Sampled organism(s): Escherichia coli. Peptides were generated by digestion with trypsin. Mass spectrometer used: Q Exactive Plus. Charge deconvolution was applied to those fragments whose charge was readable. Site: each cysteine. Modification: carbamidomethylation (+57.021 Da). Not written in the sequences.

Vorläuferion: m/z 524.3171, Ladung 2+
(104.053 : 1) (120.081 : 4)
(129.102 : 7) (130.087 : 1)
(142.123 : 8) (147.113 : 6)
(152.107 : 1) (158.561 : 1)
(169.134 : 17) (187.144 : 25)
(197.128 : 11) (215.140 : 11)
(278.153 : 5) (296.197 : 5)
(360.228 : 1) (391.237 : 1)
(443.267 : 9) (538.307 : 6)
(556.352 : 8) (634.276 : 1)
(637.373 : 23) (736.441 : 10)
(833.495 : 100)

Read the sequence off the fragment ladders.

For the precursor at m/z 524.3171 in charge state 2+, the neutral mass is 1046.620 Da.

Start at 19.018 (water plus a proton) and follow the y series from the C-terminus:
y1 147.113: +128.095 = K
y2 278.153: +131.040 = M
y3 391.237: +113.084 = L/I
y4 538.307: +147.070 = F
y5 637.373: +99.066 = V
y6 736.441: +99.068 = V
y7 833.495: +97.054 = P
MH+ exceeds the last y ion by 214.13, corresponding to a mass that would fit L/I + T

From these steps alone: {214.13}PVVFLMK. Leu and Ile weigh the same, so both are written L.

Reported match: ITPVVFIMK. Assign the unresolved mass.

- IT: calculated 214.132, observed 214.13
Calculated mass 1046.620 Da; observed 1046.620 Da.

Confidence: 0.99
Fragment annotation: 104.053: Imm-M, 120.081: Imm-F, 129.102: y1-H2O, 130.087: y1-NH3, 147.113: y1, 187.144: a2, 197.128: b2-H2O, 215.140: b2, 278.153: y2, 296.197: internal-PVV, 360.228: internal-VFI, 391.237: y3, 443.267: internal-PVVF, 538.307: y4, 556.352: internal-PVVFI, 637.373: y5, 736.441: y6, 833.495: y7